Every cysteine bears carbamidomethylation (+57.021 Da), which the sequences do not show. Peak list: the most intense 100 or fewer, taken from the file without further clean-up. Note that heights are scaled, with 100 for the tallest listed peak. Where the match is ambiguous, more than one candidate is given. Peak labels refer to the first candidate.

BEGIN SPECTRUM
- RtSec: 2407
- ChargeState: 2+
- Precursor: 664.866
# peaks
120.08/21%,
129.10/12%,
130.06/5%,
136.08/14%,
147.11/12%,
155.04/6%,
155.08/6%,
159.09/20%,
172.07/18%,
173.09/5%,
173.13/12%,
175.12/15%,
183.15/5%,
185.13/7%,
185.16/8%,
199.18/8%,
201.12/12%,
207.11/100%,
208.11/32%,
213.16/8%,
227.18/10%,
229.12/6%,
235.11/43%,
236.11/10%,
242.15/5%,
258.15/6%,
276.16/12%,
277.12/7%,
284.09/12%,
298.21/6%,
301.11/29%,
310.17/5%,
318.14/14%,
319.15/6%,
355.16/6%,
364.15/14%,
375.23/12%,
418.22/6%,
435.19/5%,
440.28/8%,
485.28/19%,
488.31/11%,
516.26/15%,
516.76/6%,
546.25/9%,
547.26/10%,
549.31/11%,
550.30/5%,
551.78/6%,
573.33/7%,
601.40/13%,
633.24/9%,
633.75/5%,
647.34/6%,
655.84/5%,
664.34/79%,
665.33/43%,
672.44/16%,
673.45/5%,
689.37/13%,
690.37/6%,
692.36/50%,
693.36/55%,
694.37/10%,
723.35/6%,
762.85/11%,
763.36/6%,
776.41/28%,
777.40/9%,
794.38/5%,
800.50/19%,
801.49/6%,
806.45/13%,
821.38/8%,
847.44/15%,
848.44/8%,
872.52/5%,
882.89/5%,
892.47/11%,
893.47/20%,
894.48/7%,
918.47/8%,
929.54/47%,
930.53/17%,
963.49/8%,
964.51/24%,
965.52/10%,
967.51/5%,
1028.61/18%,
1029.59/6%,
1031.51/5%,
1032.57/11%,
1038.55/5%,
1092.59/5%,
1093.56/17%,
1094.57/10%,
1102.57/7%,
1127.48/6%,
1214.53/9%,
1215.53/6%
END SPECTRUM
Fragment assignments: [(155.04, "b2-NH3"), (172.07, "b2"), (175.12, "y1"), (276.16, "y2"), (284.09, "b3-NH3"), (301.11, "b3"), (375.23, "y3"), (488.31, "y4"), (601.40, "y5"), (672.44, "y6"), (800.50, "y7"), (929.54, "y8"), (930.53, "y8 isotope"), (1028.61, "y9")]
Peptide call: GNEVEQALLVTR
Probability: 0.90
Mods: none
Chemical formula: C56H97N17O20
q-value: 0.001
From protein: INTegrator complex Subunit homolog (ints-8, H2KML7)
Position in protein: 707-718
Organism: Caenorhabditis elegans
Stretches of unproven order: G1-N2

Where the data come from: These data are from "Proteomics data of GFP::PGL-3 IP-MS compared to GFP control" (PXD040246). Source organism: Caenorhabditis elegans. Sample conditions: material: embryos; treatment: heat stress (26 °C); extract: GFP-Trap immunoprecipitation. The protein sample was treated with trypsin for digestion. The measurements used Orbitrap Exploris 480 as the mass spectrometer and HCD for fragmentation.